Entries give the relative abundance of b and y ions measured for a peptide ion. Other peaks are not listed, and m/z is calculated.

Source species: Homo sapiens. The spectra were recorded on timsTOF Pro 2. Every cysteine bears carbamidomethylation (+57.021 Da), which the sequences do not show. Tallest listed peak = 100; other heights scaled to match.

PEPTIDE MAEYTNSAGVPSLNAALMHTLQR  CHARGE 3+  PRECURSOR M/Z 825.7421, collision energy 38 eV
303.178	82	y2
332.127	46	b3
416.262	62	y3
517.309	12	y4
596.238	24	b5
634.351	89	y11²⁺
654.368	61	y5
677.867	100	y12²⁺
726.393	92	y13²⁺
775.927	55	y14²⁺
785.409	19	y6
797.313	19	b7
804.438	62	y15²⁺
839.956	65	y16²⁺
868.351	41	b8
883.473	63	y17²⁺
940.494	37	y18²⁺
969.530	95	y8
991.018	80	y19²⁺
1072.549	48	y20²⁺
1154.610	54	y10
1451.779	17	y13

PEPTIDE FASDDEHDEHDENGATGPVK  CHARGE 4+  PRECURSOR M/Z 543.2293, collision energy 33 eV
400.255	75	y4
421.172	82	b4
501.303	86	y5
562.770	100	y11²⁺
629.362	64	y7
684.805	86	y13²⁺
799.785	90	b14²⁺
802.300	99	b7
872.447	60	y9

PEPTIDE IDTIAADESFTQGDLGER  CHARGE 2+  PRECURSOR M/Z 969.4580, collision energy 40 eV
361.183	75	y3
443.250	100	b4
514.287	18	b5
585.324	41	b6
646.315	52	y6
700.351	52	b7
829.394	67	b8
1109.522	36	y10
1238.565	20	y11
1353.592	9	y12
1495.666	19	y14

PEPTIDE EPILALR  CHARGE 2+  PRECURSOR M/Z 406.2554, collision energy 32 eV
227.103	44	b2
288.203	30	y2
359.240	16	y3
472.324	100	y4
585.408	40	y5